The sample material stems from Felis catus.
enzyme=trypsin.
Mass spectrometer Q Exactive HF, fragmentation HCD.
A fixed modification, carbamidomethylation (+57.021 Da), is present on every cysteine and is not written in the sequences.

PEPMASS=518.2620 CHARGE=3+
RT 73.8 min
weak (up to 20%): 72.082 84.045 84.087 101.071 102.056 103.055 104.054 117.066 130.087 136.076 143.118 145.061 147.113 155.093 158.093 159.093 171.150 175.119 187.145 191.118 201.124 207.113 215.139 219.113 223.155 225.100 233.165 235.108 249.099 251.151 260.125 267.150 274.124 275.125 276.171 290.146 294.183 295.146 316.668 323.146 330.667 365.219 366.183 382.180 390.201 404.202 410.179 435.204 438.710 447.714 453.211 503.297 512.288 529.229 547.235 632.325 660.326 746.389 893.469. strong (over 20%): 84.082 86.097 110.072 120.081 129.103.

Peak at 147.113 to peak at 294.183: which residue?
The residue matching the gap of 147.070 is phenylalanine (F), residue mass 147.068.

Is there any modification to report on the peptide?
Negative.

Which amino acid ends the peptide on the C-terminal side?
Lysine, K.

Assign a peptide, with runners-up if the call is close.
SGQHHIFSFFAFK, confident

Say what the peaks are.
84.045 [immonium Q-NH3]; 84.082 [immonium K-NH3]; 86.097 [immonium L/I]; 101.071 [immonium Q]; 110.072 [immonium H]; 117.066 [a2+]; 120.081 [immonium F]; 129.103 [y1-H2O+]; 130.087 [y1-NH3+]; 145.061 [b2+]; 147.113 [y1+]; 191.118 [internal FA-CO]; 207.113 [internal FS-CO]; 219.113 [internal FA]; 223.155 [internal HI-CO]; 235.108 [internal FS]; 251.151 [internal HI]; 267.150 [internal FF-CO]; 274.124 [b5++]; 275.125 [internal HH]; 276.171 [y2-H2O+]; 294.183 [y2+]; 295.146 [internal FF]; 323.146 [internal GQH]; 330.667 [b6++]; 365.219 [y3+]; 366.183 [internal FFA]; 382.180 [internal FSF]; 404.202 [b7++]; 410.179 [b4+]; 438.710 [b8-H2O++]; 447.714 [b8++]; 453.211 [internal SFFA]; 512.288 [y4+]; 529.229 [b5-H2O+]; 547.235 [b5+]; 632.325 [y10-NH3++]; 660.326 [b6+]; 746.389 [y6+]; 893.469 [y7+]

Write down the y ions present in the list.
y1, y2, y3, y4, y6 and y7.

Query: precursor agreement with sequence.
theoretical_mz=518.2614; error=+1.2 ppm.

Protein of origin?
Ankyrin 2 (ANK2, A0ABI7Y0V4), residues 1421 to 1433.

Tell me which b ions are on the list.
b2, b4, b5, b6, b7 and b8.